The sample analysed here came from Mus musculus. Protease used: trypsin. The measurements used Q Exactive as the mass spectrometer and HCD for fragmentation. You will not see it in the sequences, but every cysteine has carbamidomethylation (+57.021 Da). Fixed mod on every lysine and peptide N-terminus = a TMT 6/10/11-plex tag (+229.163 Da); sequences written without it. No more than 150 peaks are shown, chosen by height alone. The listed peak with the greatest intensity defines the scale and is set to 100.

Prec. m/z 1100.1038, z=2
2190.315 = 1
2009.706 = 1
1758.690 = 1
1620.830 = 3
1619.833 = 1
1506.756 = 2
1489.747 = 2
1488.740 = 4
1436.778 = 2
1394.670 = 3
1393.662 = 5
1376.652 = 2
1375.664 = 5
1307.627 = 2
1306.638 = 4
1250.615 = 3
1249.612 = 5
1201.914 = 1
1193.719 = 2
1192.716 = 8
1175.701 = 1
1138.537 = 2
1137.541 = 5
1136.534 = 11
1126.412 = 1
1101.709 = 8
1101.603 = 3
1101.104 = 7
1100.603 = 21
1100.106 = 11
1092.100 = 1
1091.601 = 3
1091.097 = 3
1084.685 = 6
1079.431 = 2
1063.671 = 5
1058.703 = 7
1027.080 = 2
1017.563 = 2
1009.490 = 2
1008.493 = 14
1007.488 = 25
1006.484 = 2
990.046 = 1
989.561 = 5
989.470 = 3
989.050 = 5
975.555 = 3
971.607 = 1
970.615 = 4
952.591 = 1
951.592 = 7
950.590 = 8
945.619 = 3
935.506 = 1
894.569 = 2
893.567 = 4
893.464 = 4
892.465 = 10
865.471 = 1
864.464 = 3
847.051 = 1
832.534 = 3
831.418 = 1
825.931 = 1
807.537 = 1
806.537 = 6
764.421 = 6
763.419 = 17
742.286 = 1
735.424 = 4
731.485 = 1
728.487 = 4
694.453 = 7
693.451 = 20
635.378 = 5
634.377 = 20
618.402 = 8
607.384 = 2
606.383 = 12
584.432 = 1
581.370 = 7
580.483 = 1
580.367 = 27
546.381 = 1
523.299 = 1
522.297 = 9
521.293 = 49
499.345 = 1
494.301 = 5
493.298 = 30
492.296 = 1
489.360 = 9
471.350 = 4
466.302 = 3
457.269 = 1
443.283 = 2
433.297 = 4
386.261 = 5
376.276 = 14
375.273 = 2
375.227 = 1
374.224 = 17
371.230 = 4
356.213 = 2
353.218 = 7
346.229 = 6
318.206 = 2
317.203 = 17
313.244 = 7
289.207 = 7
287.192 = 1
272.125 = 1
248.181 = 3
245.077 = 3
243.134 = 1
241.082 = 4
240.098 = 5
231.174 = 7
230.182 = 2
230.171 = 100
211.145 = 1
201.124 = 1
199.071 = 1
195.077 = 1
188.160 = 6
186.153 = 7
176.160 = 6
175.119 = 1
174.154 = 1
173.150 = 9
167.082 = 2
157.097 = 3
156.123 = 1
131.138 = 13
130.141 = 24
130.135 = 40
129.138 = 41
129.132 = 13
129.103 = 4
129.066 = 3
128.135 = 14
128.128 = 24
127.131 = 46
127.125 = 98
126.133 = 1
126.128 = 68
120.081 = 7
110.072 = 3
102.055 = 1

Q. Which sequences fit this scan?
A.
* SGFIEEDELGSILKGF: 99%

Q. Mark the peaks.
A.
580.367	y3 +KGF
693.451	y4 +L
806.537	y5 +I
893.567	y6 +S
950.590	y7 +G
1063.671	y8 +L
1192.716	y9 +E
1436.778	y11 +ED
317.203	b1 +S
374.224	b2 +G
521.293	b3 +F
634.377	b4 +I
763.419	b5 +E
892.465	b6 +E
1007.488	b7 +D
1136.534	b8 +E
1249.612	b9 +L
1306.638	b10 +G
1393.662	b11 +S
1506.756	b12 +I
1619.833	b13 +L
989.050	b14++ +K
1017.563	b15++ +G
356.213	b2-H2O
989.470	b7-H2O
1375.664	b11-H2O
1488.740	b12-H2O
289.207	a1
346.229	a2
493.298	a3
606.383	a4
735.424	a5
864.464	a6
1091.097	precursor-H2O++
1100.106	precursor++
201.124	int. SI
243.134	int. IE
245.077	int. ED
371.230	int. LGSI
471.350	int. LK
584.432	int. ILK
102.055	imm. E
120.081	imm. F
230.171	intact tag
126.128	reporter ion
126.133	reporter ion
127.125	reporter ion
127.131	reporter ion
128.128	reporter ion
128.135	reporter ion
129.132	reporter ion
129.138	reporter ion
130.135	reporter ion
130.141	reporter ion
131.138	reporter ion
231.174	intact tag isotope
318.206	b1 isotope
375.227	b2 isotope
494.301	a3 isotope
522.297	b3 isotope
523.299	b3 2nd isotope
581.370	y3 isotope
607.384	a4 isotope
635.378	b4 isotope
694.453	y4 isotope
764.421	b5 isotope
807.537	y5 isotope
865.471	a6 isotope
893.464	b6 isotope
894.569	y6 isotope
951.592	y7 isotope
952.591	y7 2nd isotope
1008.493	b7 isotope
1009.490	b7 2nd isotope
1091.601	precursor-H2O++ isotope
1092.100	precursor-H2O++ 2nd isotope
1100.603	precursor++ isotope
1101.104	precursor++ 2nd isotope
1101.603	precursor++ 3rd isotope
1137.541	b8 isotope
1138.537	b8 2nd isotope
1193.719	y9 isotope
1250.615	b9 isotope
1394.670	b11 isotope
1489.747	b12-H2O isotope

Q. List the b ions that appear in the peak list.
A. b1, b2, b3, b4, b5, b6, b7, b8, b9, b10, b11, b12, b13, b14 and b15.

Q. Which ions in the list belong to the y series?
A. y3, y4, y5, y6, y7, y8, y9 and y11.